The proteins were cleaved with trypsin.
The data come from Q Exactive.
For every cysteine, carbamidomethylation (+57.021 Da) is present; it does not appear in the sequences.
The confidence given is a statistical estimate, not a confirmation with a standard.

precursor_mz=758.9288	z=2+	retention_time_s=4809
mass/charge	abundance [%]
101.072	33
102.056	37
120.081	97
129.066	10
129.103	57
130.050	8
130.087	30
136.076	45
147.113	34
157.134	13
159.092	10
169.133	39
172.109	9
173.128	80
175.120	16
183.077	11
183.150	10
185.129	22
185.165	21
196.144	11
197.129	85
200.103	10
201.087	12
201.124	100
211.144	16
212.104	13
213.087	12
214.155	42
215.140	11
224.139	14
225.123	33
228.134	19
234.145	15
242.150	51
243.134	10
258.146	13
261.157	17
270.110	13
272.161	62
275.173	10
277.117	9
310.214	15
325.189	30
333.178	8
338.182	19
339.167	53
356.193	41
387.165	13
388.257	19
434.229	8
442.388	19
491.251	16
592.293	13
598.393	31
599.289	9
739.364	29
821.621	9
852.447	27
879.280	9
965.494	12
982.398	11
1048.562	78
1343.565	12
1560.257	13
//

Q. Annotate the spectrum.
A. 147.113 y1 +K, 333.178 y3 +GE, 434.229 y4 +T, 491.251 y5 +G, 592.293 y6 +T, 739.364 y7 +F, 852.447 y8 +I, 1048.562 y10 +PV, 242.150 b2 +QL, 356.193 b3 +N, 129.103 y1-H2O, 130.087 y1-NH3, 258.146 y2-H2O, 224.139 b2-H2O, 225.123 b2-NH3, 338.182 b3-H2O, 339.167 b3-NH3, 101.072 a1, 214.155 a2, 310.214 internal-LPV, 325.189 internal-NLP, 102.056 E immonium, 120.081 F immonium

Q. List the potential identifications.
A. QLNLPVIFTGTGEK
Estimated probability: 0.99